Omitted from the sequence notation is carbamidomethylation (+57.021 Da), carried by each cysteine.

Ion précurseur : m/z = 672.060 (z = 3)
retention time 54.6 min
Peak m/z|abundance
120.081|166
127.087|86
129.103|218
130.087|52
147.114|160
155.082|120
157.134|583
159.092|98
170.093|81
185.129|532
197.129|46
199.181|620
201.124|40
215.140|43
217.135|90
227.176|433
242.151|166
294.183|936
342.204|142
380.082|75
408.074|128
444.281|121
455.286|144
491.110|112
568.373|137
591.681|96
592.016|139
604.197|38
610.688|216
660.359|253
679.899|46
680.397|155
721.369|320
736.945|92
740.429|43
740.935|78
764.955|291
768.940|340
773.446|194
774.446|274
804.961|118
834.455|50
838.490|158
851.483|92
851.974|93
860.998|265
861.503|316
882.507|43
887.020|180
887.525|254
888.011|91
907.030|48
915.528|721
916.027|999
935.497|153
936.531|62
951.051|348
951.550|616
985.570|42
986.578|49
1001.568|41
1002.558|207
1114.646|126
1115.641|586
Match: IAGPFGLSLVQRLRPDFK (90%)
Mods: none
Theoretical neutral mass: 2013.1524 Da
Explained intensity: 55%
Backbone bonds with an ion: 8 of 17
Order taken from the database: G6-L7, S8-D16
Assignments: 120.081 [immonium F]; 129.103 [y1-H2O]; 130.087 [y1-NH3]; 147.114 [y1]; 157.134 [a2]; 185.129 [b2]; 242.151 [b3]; 294.183 [y2]; 591.681 [y15+++]; 592.016 [y15+++ 13C]; 610.688 [y16+++]; 679.899 [y11++]; 764.955 [y13++]; 838.490 [y14++]; 860.998 [b16++]; 861.503 [b16++ 13C]; 887.020 [y15++]; 887.525 [y15++ 13C]; 915.528 [y16++]; 916.027 [y16++ 13C]; 951.051 [y17++]; 951.550 [y17++ 13C]

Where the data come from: Organism of origin: Homo sapiens. Peptides were produced with trypsin as the protease. The spectra were recorded with HCD fragmentation.